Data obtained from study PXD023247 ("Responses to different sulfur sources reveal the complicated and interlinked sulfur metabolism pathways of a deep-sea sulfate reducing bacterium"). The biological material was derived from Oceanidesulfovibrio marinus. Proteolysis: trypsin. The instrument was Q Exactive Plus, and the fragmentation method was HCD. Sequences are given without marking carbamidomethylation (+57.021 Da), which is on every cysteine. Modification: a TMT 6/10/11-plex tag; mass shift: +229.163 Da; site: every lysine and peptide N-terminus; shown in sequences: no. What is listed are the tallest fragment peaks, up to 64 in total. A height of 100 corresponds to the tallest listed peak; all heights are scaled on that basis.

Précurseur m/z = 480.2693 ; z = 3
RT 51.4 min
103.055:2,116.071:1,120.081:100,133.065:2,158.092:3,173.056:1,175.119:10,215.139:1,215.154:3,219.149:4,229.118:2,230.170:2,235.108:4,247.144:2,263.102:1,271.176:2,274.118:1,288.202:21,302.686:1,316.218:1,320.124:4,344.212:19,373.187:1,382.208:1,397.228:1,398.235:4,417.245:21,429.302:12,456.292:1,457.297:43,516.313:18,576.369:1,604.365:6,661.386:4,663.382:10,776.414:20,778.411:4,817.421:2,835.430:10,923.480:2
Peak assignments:
120.081: Imm-F
158.092: y1-NH3
173.056: int(GD)
175.119: y1
219.149: int(FV-CO)
229.118: int(VE)
230.170: intact tag
235.108: int(DF-CO)
247.144: int(FV)
263.102: int(DF)
271.176: y2-NH3
288.202: y2
316.218: a1
320.124: int(FGD)
344.212: b1
417.245: y3
429.302: a2
457.297: b2
516.313: y4
576.369: a3
604.365: b3
661.386: b4
663.382: y5
776.414: b5
778.411: y6
817.421: y7-H2O
835.430: y7
923.480: b6
Rank 1: NIFGDFVEIR, 99%
PTMs: only the fixed ones | Chemical formula: C64[13C]4H104N15[15N]O18 | Precursor error: +2.9 ppm | Intensity explained: 94% | Bond coverage: 9 of 9 | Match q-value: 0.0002 | Source protein: Pyruvate:ferredoxin oxidoreductase (nifJ, A0ABX6NC80) | Location: 50-59 | Organism: Oceanidesulfovibrio marinus | Measured neutral mass: 1437.786 Da | Stretches of unproven order: none